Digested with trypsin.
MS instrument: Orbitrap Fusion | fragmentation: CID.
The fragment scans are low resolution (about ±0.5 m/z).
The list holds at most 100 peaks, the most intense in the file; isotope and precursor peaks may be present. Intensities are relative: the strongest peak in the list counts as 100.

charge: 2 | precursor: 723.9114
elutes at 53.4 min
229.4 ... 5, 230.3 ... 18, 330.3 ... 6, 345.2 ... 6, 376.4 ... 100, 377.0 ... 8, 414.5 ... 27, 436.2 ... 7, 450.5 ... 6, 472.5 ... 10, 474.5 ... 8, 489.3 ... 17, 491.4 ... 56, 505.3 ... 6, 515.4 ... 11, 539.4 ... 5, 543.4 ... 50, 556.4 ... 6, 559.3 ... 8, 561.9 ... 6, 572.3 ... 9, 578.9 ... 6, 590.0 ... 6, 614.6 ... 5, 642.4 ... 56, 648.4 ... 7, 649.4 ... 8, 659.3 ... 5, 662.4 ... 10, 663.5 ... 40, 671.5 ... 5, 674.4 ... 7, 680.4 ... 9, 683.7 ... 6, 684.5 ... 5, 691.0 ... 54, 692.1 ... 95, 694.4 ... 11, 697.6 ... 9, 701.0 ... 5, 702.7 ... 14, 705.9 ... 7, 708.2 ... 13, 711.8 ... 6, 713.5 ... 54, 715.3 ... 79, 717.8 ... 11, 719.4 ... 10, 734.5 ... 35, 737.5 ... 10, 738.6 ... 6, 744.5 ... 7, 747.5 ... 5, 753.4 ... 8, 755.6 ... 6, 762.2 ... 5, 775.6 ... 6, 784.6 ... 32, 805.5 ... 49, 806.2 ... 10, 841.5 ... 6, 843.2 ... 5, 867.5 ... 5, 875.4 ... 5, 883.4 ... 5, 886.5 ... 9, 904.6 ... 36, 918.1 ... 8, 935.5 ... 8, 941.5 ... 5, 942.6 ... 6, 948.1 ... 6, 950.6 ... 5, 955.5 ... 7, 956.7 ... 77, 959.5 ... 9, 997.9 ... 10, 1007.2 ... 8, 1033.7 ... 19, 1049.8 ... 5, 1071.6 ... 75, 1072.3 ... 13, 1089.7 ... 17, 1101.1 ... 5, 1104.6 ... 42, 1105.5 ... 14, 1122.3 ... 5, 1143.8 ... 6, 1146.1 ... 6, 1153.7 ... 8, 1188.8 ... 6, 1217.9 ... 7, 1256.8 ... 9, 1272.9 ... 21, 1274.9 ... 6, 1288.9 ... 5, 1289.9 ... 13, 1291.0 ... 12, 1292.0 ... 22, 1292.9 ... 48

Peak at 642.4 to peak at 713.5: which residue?
The observed gap, 71.1, agrees with the residue mass of alanine (A), 71.0.

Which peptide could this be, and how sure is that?
[+229.1629]-LAEVAAGDDK[+229.1629]
ID confidence: 99%
Runners-up: n/a

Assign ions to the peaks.
- y1, 376.4
- b2, 414.5
- y2, 491.4
- a3, 515.4
- b3, 543.4
- b4, 642.4
- y4, 663.5
- b5, 713.5
- p-H2O(2+), 715.3
- y5, 734.5
- b6, 784.6
- y6, 805.5
- b7, 841.5
- y7-H2O, 886.5
- y7, 904.6
- b8, 956.7
- y8, 1033.7
- b9, 1071.6
- y9, 1104.6
- y9 isotope, 1105.5

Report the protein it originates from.
14-3-3 protein zeta/delta (Ywhaz, P63101), residues 129 to 138.